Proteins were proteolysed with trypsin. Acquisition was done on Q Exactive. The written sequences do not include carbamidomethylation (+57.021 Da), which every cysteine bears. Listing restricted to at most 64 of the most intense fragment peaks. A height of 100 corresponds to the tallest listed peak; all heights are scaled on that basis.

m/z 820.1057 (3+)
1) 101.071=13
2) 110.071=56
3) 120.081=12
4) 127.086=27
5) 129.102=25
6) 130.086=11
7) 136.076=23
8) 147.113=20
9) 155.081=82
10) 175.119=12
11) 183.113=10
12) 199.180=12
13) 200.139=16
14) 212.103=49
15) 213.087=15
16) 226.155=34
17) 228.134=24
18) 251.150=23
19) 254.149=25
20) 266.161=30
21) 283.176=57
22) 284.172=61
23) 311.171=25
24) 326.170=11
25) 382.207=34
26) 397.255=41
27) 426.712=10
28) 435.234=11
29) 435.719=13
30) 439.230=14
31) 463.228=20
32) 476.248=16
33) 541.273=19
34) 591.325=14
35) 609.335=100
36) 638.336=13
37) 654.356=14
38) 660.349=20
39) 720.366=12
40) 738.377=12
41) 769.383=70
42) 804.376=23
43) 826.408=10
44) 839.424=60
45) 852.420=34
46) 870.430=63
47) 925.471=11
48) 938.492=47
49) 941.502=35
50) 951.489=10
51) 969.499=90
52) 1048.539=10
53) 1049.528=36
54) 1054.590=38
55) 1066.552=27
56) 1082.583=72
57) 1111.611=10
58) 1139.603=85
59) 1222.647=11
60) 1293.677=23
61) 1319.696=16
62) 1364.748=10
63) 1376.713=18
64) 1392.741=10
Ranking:
* [+27.9949]-LRNELDTVLGPGVQVTEPDLHK (40%)
* [+27.9949]-LRNEIDTVLGPGVQVTEPDLHK (40%)
* something else (20%)
Peak labels, assuming the first: imm(Q) (101.071); imm(H) (110.071); GP-CO internal (127.086); y1-H2O (129.102); y1-NH3 (130.086); y1 (147.113); GP internal (155.081); VQ-CO internal (200.139); GPG internal (212.103); PD internal (213.087); VQ internal (228.134); LH internal (251.150); PGV internal (254.149); y2-H2O (266.161); y2 (284.172); GPGV internal (311.171); PDL internal (326.170); PGVQ internal (382.207); y3 (397.255); b7-H2O++ (426.712); b7++ (435.719); PDLH internal (463.228); b8-H2O++ (476.248); b4 (541.273); y5-H2O (591.325); y5 (609.335); b12-H2O++ (638.336); b5 (654.356); y12++ (660.349); y6-H2O (720.366); y6 (738.377); b6 (769.383); y7 (839.424); b7-H2O (852.420); b7 (870.430); y8 (938.492); a8 (941.502); b8-H2O (951.489); b8 (969.499); y9-H2O (1048.539); y9-NH3 (1049.528); a9 (1054.590); y9 (1066.552); b9 (1082.583); a10 (1111.611); b10 (1139.603); y11 (1222.647); b12 (1293.677); y12 (1319.696); a13 (1364.748); y13 (1376.713); b13 (1392.741)